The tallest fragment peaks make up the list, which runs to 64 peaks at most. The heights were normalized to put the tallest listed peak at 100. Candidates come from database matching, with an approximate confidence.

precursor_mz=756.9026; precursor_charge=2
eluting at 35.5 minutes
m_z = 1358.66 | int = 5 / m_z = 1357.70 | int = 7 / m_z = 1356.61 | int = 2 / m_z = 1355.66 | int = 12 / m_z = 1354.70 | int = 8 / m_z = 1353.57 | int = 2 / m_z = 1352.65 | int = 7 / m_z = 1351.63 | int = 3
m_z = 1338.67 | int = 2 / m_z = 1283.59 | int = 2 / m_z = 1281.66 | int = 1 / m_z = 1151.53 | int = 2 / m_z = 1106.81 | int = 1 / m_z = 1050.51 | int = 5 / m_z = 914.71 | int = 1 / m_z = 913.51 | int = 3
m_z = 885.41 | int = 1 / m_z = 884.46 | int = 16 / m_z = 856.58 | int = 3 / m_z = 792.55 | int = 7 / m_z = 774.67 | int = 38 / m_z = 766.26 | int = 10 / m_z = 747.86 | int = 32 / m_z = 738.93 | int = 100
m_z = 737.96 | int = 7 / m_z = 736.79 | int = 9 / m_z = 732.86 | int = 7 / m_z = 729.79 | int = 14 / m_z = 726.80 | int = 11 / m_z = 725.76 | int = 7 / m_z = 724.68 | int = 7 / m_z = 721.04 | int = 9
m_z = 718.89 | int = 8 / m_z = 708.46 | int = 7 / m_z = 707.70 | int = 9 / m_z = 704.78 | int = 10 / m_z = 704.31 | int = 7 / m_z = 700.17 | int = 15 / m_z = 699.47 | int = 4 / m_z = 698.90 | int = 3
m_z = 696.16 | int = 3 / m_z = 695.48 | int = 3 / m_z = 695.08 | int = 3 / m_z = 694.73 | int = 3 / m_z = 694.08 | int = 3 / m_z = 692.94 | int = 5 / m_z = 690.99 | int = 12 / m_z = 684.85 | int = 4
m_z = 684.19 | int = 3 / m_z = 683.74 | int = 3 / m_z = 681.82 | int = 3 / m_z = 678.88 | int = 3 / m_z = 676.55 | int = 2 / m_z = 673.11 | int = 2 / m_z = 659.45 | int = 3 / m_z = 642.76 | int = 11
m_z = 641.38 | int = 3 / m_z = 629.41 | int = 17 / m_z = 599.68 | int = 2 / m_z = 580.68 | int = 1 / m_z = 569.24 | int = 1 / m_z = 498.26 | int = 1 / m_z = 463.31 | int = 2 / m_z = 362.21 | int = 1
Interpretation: (tmtpro)-GTHFHPGSGVGR - 99%
Formula: C60[13C]7H102N20[15N]2O18; Intensity explained: 19%; Bond coverage: 7 of 11; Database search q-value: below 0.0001; Species: Streptomyces formicae; Observed mass: 1511.791 Da
Ions assigned: parent-H2O^2+ at 747.86, y7 at 629.41, b5 at 884.46, y8 at 766.26, y10 at 1050.51, y9 at 913.51, a5 at 856.58, b11 at 1338.67, y11 at 1151.53, b2 at 463.31, b5 isotope at 885.41, b10 at 1281.66

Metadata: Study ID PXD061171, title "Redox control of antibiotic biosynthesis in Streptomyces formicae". The sample was taken from Streptomyces formicae. Proteolysis: trypsin. MS2 spectra: CID, acquired on Orbitrap Eclipse. Fragment masses are of low resolution, good to about 0.5 m/z.